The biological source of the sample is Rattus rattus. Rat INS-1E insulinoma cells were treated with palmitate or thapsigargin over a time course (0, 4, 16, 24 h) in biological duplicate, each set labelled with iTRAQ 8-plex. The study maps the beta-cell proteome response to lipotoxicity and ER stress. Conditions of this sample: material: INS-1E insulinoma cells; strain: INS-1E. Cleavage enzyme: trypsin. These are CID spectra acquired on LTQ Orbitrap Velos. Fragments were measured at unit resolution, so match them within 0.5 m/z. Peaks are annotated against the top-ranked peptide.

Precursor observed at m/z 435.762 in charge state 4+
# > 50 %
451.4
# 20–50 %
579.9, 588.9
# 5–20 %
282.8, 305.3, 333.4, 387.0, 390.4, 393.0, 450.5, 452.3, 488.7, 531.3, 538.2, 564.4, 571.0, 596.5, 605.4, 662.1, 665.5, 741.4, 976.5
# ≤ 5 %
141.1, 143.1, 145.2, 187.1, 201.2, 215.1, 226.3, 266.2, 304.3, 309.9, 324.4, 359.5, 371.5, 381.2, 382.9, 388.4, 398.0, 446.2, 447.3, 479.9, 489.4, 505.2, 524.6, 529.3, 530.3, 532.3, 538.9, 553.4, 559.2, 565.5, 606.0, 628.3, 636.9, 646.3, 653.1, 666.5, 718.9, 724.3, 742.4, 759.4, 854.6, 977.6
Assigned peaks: y2++ (282.8), y3++ (333.4), y4++ (382.9), a1+ (390.4), y1+ (451.4), y1+ isotope (452.3), b6-H2O++ (479.9), b6++ (488.7), b7-H2O++ (529.3), b2+ (531.3), b2+ isotope (532.3), b7++ (538.2), y2+ (564.4), y2+ isotope (565.5), b8-H2O++ (579.9), b8++ (588.9), y8-H2O++ (596.5), y8++ (605.4), y9++ (662.1), y3+ (665.5), y3+ isotope (666.5), b6+ (976.5), b6+ isotope (977.6)
Putative peptide: (itraq8)-LLSNDEVTIK(itraq8) (confidence 99%)
PTMs: an iTRAQ 8-plex tag on the N-terminus and an iTRAQ 8-plex tag on K10 | Chemical formula: C63[13C]14H134N18[15N]2O24 | Calculated mass: 1739.0290 Da | Bonds covered: 6 of 9 | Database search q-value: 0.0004 | Source protein: RCG52996, isoform CRA_a (Tfg, Q6AYR1) | Precursor neutral mass: 1739.019 Da